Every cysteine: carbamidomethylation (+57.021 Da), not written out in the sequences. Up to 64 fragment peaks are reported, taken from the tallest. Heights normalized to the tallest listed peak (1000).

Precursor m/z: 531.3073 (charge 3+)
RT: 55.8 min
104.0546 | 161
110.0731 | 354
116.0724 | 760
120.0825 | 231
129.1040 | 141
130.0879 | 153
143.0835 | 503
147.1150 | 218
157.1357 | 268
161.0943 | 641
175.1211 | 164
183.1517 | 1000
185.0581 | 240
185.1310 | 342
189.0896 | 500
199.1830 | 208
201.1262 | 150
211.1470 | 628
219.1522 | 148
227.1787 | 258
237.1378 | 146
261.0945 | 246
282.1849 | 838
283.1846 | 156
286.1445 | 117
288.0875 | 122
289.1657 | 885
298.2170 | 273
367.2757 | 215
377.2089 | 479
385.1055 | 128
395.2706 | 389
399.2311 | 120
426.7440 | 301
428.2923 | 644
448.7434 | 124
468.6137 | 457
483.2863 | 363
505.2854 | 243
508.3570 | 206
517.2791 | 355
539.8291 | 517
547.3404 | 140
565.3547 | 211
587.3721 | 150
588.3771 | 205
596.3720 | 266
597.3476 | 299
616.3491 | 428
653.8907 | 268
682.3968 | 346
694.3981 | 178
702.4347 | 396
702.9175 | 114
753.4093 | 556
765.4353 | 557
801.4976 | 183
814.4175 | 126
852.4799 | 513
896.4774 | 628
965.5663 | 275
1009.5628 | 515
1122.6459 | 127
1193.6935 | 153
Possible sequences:
- STPLAILMAEHPALK - firm, 99%
Modified residues: none; Molecular formula: C72H122N18O20S; Monoisotopic mass: 1590.8803 Da; Precursor error: +12.4 ppm; Explained intensity: 40%; Bonds covered: 11 of 14; Species: Carnobacterium divergens; Precursor neutral mass: 1590.900 Da
Fragment ions:
- 104.0546: Imm-M
- 110.0731: Imm-H
- 129.1040: y_1-H2O
- 130.0879: y_1-NH3
- 147.1150: y_1
- 161.0943: a_2
- 189.0896: b_2
- 282.1849: int PLA
- 286.1445: b_3
- 298.2170: int LAI
- 395.2706: int PLAI
- 399.2311: b_4
- 428.2923: y_4
- 448.7434: y_8 2+
- 468.6137: y_13 3+
- 505.2854: y_9 2+
- 508.3570: int PLAIL
- 565.3547: y_5
- 597.3476: y_11 2+
- 653.8907: y_12 2+
- 694.3981: y_6
- 765.4353: y_7
- 896.4774: y_8
- 1009.5628: y_9
- 1122.6459: y_10
- 1193.6935: y_11

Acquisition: Conditions of this sample: material: bacterial cells; medium: meat simulation medium; time: exponential growth phase. Protease: trypsin. Instrument used: Q Exactive HF-X. Fragmentation used: HCD.